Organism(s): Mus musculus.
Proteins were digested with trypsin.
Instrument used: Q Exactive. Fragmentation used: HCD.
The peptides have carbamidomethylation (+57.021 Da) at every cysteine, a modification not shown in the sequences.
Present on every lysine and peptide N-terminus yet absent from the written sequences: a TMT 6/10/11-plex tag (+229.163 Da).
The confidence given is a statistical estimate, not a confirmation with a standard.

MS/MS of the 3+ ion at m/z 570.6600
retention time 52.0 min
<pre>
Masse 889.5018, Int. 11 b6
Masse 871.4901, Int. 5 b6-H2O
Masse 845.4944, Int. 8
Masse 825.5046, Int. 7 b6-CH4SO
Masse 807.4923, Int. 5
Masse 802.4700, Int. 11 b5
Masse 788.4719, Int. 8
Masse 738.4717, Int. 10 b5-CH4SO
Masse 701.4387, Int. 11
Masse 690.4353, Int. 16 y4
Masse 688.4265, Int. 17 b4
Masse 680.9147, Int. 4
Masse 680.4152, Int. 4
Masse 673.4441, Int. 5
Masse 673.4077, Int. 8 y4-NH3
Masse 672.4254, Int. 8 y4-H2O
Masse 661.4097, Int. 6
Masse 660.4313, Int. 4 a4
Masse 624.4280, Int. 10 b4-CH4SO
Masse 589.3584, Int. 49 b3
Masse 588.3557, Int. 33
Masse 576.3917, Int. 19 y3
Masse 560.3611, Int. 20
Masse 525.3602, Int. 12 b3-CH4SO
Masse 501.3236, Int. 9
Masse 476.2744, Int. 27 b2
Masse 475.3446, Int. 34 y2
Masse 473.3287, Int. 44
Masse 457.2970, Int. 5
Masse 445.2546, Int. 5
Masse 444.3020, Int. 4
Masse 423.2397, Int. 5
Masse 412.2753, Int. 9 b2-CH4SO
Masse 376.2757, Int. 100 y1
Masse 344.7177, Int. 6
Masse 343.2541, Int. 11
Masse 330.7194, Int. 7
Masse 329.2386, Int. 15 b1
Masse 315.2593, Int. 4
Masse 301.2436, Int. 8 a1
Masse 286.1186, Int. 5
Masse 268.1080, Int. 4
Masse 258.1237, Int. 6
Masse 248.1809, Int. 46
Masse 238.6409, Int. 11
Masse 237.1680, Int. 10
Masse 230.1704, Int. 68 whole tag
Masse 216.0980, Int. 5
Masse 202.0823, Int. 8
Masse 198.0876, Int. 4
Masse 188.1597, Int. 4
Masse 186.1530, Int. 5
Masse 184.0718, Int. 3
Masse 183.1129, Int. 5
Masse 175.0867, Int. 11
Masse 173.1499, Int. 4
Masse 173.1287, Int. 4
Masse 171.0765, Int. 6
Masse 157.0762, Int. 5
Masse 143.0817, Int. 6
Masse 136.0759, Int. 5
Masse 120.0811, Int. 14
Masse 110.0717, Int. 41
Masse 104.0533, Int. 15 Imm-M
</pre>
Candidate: VM(ox)LVNSMNTVK, almost certain
Mass error: -2.3 ppm
Share of listed intensity explained: 53%
Organism: Mus musculus
Measured neutral mass: 1708.958 Da
Residues the ladder does not order: none